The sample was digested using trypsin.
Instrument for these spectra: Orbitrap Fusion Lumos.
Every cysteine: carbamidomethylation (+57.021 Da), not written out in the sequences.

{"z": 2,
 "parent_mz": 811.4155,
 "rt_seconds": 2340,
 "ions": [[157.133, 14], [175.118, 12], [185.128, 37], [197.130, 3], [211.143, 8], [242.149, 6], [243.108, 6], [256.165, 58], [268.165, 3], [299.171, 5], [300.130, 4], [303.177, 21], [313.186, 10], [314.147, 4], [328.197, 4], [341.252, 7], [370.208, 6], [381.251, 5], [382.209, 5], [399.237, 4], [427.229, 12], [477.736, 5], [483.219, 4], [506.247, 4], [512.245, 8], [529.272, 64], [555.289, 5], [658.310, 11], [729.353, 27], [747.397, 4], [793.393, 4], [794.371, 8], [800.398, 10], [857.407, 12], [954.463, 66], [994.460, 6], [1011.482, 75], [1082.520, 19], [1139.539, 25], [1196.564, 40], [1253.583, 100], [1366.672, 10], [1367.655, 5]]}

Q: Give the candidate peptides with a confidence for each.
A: LAALGGGAGPGAAEPEQR (confidence 0.99)

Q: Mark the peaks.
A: {"1253.58": "y14", "1011.48": "y10", "954.46": "y9", "529.27": "y4", "256.17": "b3", "1196.56": "y13", "185.13": "b2", "729.35": "y6", "1139.54": "y12", "303.18": "y2", "1082.52": "y11", "157.13": "a2", "857.41": "y8", "175.12": "y1", "658.31": "y5", "800.40": "y7", "313.19": "int AALG", "1366.67": "y15", "512.25": "y4-17", "242.15": "int ALG", "994.46": "y10-17", "243.11": "int GGGA", "477.74": "y9^2+", "299.17": "int ALGG", "506.25": "y10^2+"}

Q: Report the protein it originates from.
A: Taperin (TPRN, Q4KMQ1), residues 30 to 47.